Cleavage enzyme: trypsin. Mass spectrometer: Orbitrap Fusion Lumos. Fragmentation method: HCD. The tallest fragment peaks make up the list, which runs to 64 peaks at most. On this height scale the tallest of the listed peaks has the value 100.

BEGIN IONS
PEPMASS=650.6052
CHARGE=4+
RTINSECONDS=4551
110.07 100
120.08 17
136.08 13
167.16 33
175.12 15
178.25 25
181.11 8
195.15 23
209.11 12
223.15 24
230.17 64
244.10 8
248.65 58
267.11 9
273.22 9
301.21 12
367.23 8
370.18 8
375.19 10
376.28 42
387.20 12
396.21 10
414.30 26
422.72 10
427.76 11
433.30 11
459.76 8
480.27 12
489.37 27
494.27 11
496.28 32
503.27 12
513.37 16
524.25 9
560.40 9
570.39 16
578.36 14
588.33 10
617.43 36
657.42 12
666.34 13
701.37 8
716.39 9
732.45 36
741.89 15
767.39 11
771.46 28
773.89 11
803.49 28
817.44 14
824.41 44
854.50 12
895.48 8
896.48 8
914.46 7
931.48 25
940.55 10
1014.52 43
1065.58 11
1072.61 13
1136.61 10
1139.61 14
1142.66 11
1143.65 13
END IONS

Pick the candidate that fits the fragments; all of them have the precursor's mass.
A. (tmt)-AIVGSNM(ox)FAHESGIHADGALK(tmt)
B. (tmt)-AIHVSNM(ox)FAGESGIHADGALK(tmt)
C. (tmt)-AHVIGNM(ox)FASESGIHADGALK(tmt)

Best fit: A

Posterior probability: 99%
Matched peaks:
immonium H 110.07
cleaved tag 230.17
y1+ 376.28
y4+ 617.43
y5+ 732.45
y6+ 803.49
b6+ 771.46
y2+ 489.37
b2+ 414.30
immonium F 120.08
b3+ 513.37
b4+ 570.39
b9-CH4SO+ 1072.61
b7-CH4SO+ 854.50
b5+ 657.42
b1+ 301.21
b13++ 773.89
b9+ 1136.61
y7+ 940.55
a1+ 273.22
y3+ 560.40
internal ADG 244.10